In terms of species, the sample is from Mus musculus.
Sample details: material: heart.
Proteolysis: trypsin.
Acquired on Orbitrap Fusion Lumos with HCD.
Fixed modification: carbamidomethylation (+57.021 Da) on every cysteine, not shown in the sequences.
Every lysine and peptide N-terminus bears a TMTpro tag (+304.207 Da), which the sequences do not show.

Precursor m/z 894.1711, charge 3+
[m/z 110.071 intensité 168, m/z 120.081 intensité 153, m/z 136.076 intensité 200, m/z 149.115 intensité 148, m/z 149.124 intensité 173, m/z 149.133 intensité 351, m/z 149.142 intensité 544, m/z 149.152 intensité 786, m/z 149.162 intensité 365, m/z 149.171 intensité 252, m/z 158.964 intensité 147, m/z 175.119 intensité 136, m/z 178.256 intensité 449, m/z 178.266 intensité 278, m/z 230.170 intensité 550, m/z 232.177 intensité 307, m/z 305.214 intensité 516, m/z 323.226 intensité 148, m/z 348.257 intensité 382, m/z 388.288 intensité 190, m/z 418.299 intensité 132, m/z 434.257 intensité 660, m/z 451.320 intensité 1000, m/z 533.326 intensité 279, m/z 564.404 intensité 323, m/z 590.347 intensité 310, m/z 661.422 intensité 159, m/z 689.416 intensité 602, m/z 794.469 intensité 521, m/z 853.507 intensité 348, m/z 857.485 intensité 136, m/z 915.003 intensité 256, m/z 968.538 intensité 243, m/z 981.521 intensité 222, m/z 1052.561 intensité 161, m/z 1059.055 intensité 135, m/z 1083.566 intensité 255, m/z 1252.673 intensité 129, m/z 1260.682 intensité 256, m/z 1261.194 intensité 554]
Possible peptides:
1) EVGVYEALKDDSW[Oxidation]LK | likely
Interpreted peaks: 136.076 immonium Y, 305.214 whole tag, 434.257 b1, 451.320 y1, 533.326 b2, 564.404 y2, 590.347 b3, 661.422 a4, 689.416 b4, 853.507 y4, 968.538 y5, 981.521 b6, 1052.561 b7, 1059.055 b13++, 1083.566 y6